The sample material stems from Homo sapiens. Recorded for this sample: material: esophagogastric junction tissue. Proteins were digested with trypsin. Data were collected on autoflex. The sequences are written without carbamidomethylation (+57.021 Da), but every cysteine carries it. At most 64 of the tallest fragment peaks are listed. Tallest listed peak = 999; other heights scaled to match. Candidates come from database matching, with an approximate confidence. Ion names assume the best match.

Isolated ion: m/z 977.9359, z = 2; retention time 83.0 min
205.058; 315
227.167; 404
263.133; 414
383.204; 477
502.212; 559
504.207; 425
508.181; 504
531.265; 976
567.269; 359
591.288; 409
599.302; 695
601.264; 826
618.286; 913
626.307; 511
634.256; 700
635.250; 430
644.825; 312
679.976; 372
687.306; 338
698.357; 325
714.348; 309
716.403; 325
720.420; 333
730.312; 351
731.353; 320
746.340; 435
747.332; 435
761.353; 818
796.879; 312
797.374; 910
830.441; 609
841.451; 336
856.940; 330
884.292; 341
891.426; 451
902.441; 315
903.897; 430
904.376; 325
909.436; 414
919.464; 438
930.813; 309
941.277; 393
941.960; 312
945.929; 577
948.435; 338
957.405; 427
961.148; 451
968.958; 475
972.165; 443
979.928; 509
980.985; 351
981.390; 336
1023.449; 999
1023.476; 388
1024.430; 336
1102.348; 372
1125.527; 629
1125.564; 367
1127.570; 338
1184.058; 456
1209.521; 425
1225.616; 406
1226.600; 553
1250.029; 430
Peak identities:
531.265: y4
761.353: y6
1023.449: y8
1209.521: y9
903.897: y14-NH3++
945.929: precursor-CH4SO++
Likeliest peptide: MPWAM(+15.99)IWDFTEPVCR - weak, 45% or M(+15.99)PWAMIWDFTEPVCR - weak, 40%
Protein: Interferon regulatory factor 2-binding protein 2 (IRF2BP2, Q7Z5L9)